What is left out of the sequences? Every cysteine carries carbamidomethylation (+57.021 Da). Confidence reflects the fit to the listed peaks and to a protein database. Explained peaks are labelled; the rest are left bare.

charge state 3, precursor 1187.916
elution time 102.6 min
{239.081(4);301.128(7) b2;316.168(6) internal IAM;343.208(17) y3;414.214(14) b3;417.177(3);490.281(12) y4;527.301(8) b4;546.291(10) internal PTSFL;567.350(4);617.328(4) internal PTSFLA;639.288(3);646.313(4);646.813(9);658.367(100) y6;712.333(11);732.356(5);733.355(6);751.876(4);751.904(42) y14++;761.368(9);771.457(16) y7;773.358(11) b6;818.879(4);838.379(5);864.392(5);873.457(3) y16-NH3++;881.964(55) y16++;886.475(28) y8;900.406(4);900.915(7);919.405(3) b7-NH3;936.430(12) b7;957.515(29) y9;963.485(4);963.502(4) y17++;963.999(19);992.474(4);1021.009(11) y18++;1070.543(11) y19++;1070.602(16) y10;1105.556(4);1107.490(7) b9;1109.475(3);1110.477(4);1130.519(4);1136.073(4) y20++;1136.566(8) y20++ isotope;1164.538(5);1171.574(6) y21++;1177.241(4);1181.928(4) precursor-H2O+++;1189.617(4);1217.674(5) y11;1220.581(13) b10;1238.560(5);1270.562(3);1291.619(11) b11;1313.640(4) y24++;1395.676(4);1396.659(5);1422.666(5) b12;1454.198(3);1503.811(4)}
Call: NWLLDMYGNIAMVDYPYPTSFLADLPAFPAR, 99%
Elemental formula: C168H241N37O45S2
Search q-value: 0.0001
Order taken from the database: N1-W2, D5-M6, G8-N9, P16-Y17, P18-S20, P26-A27, P29-R31

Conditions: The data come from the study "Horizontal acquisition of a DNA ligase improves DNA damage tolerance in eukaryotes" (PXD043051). The biological source of the sample is Adineta vaga. Sample details: material: whole animal soluble protein extract. Proteins were subjected to digestion with trypsin. These spectra were measured on timsTOF Pro.